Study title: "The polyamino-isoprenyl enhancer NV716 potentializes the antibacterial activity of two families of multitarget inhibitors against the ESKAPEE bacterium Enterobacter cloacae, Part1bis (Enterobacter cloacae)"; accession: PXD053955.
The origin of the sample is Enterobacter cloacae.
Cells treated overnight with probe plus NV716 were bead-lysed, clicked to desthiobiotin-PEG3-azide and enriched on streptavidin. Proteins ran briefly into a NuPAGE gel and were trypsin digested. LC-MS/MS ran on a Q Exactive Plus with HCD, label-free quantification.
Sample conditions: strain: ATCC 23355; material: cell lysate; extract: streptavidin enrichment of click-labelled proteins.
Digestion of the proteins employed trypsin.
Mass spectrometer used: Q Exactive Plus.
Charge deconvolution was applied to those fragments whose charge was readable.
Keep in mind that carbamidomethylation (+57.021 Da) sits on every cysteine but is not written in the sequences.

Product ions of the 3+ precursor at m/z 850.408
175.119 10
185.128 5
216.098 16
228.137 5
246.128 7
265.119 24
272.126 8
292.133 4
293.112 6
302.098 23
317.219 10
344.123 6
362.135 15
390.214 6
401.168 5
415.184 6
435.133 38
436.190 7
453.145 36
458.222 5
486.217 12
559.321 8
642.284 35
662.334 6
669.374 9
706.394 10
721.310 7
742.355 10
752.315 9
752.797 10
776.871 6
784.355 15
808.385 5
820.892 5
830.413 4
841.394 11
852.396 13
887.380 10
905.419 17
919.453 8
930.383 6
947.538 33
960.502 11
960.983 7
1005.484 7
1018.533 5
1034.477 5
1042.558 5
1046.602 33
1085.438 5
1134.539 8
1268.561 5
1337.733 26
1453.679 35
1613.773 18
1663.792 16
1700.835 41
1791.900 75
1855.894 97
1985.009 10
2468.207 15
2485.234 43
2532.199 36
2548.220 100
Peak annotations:
y(3) +GLK 317.22
y(5) +NQ 559.32
y(6) +F 706.39
y(8) +QI 947.54
y(9) +V 1046.60
y(12) +PGH 1337.73
y(12)^2+ 669.37
y(16) 1855.89
b(2) +EY 293.11
b(3) +C 453.15
b(12)^2+ 752.32
y(16)-64 1791.90
b(3)-18 435.13
a(2) 265.12
Rank 1: EYCIKPM[+15.9949]NCPGHVQIFNQGLK [0.90]
PTMs: oxidation on M7
Elemental formula: C111H173N31O32S3
Precursor neutral mass: 2548.202 Da
Order not fixed by the main ion series: E1-Y2, I4-K5, P6-C9, P10-H12, Q14-I15, N17-Q18, G19-K21